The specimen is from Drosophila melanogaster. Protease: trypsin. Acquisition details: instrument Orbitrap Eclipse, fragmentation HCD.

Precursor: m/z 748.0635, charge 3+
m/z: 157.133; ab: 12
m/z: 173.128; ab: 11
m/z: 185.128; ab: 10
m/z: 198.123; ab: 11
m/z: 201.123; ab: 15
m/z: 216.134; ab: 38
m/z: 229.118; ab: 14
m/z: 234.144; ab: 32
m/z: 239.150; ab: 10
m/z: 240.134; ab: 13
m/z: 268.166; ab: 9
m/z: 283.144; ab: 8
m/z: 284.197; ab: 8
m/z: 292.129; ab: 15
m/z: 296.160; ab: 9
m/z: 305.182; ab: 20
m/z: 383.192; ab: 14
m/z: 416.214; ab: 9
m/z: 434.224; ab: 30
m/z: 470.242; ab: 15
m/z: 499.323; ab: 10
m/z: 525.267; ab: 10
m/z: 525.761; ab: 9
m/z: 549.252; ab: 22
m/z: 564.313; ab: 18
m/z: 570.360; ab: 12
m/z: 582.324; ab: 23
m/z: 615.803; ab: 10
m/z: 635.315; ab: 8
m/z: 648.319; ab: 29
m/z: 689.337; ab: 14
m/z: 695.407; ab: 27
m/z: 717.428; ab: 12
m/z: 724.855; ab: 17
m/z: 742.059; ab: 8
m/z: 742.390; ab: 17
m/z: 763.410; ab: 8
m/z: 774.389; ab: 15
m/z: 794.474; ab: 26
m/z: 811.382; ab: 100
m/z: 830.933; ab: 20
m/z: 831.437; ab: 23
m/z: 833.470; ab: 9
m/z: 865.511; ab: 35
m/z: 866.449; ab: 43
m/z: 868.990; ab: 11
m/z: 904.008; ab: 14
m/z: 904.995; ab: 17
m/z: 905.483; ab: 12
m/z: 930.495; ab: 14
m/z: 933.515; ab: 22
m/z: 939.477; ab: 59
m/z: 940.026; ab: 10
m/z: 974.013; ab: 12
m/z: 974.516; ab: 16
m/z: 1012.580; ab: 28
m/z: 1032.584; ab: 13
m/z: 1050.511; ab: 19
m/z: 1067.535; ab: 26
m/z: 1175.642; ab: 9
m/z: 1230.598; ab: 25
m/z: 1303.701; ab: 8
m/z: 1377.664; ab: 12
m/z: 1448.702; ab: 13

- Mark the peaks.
  234.144 [y2]; 305.182 [y3]; 434.224 [y4]; 549.252 [y5]; 648.319 [y6]; 811.382 [y7]; 939.477 [y8]; 470.242 [y8(2+)]; 1067.535 [y9]; 1230.598 [y10]; 615.803 [y10(2+)]; 1377.664 [y11]; 689.337 [y11(2+)]; 1448.702 [y12]; 724.855 [y12(2+)]; 774.389 [y13(2+)]; 830.933 [y14(2+)]; 866.449 [y15(2+)]; 930.495 [y16(2+)]; 974.013 [y17(2+)]; 296.160 [b3]; 383.192 [b4]; 582.324 [b6]; 695.407 [b7]; 794.474 [b8]; 865.511 [b9]; 1012.580 [b10]; 1175.642 [b11]; 1303.701 [b12]; 216.134 [y2-H2O]; 416.214 [y4-H2O]; 1050.511 [y9-NH3]; 525.267 [y9-H2O(2+)]; 525.761 [y9-NH3(2+)]; 564.313 [b6-H2O]; 268.166 [a3]; 742.059 [parent-H2O(3+)]; 742.390 [parent-NH3(3+)]; 157.133 [AI-CO internal]; 173.128 [IS-CO internal]; 185.128 [AI internal]; 201.123 [IS internal]; 284.197 [ALV internal]; 292.129 [YQ internal]; 831.437 [y14(2+) iso1]; 974.516 [y17(2+) iso1]

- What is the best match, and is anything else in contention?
  (-17.03)-QAISKALVAFYQKYVDEASK
Certainty: almost certain, 99%
Probable co-eluting peptide: LDAAEAQQLLRIC(+57.02)AEYIVGLKMETVR (4+, m/z 748.40): 229.118 [b2]; 635.315 [y5]; 763.410 [y6]; 933.515 [y8]; 1032.584 [y9]